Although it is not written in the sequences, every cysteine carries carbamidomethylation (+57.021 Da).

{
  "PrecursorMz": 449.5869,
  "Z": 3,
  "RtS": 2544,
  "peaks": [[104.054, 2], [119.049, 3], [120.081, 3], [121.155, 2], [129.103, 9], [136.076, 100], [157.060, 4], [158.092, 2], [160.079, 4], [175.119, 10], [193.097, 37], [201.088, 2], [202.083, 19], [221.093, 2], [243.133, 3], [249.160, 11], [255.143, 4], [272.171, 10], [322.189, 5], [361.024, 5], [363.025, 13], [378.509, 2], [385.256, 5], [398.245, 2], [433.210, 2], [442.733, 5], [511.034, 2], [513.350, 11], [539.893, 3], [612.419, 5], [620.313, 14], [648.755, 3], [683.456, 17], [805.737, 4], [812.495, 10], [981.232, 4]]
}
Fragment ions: 175.119 is y(1) +R, 272.171 is y(2) +P, 385.256 is y(3) +L, 513.350 is y(4) +K, 612.419 is y(5) +V, 683.456 is y(6) +A, 812.495 is y(7) +E, 221.093 is b(2) +GY, 158.092 is y(1)-NH3, 255.143 is y(2)-NH3, 193.097 is a(2), 201.088 is EA internal, 202.083 is SN internal, 243.133 is LE internal, 136.076 is imm Y
Proposed sequence: GYSNLEAVKLPR
Certainty: near certain
Mods: none
Matched intensity: 69%
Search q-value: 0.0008
Protein match: Bacterial repeat domain-containing protein (HMPREF9195_01529, A0AA87TEI9)
Neutral mass: 1345.739 Da

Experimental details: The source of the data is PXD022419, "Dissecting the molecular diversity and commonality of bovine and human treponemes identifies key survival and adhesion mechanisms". The sample: material: cell pellet. The digestion used trypsin. Which instrument? Q Exactive.